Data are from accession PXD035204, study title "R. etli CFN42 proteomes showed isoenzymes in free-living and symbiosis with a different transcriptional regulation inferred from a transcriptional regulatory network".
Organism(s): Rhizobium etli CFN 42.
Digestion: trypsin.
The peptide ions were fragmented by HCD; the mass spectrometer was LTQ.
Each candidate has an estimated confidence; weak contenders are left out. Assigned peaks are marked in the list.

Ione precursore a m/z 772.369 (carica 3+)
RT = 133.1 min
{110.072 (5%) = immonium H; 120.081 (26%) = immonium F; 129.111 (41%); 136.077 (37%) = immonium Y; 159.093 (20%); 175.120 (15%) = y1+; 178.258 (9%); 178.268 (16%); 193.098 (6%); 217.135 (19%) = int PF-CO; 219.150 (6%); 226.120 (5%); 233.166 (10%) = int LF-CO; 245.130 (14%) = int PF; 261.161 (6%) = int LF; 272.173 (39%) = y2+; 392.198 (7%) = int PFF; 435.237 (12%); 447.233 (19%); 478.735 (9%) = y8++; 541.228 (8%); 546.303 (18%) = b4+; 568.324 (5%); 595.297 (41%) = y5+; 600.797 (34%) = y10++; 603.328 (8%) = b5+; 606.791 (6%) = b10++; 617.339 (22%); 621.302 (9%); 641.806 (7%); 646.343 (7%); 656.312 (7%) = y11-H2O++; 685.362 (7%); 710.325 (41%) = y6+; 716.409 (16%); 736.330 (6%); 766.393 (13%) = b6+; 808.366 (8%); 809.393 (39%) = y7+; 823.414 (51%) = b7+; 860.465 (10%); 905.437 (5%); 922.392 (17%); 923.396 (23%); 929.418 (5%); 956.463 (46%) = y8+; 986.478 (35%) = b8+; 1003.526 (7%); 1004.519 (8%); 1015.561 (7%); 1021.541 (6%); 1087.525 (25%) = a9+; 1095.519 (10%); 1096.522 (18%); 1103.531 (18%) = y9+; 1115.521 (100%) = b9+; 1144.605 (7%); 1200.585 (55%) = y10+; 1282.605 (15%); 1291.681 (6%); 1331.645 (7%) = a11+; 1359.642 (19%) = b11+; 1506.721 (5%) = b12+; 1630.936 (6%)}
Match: RLFEGYGYEPFFVDGHEPR
Confidence in the match: 99%
Lower-ranked matches: n/a
Calculated monoisotopic mass: 2314.0807 Da | Share of listed intensity explained: 66% | Bond coverage: 13 of 18 | From protein: Probable phosphoketolase (RHE_CH03442, Q2K4N7) | Residues: 229-247 | Protein's organism: Rhizobium etli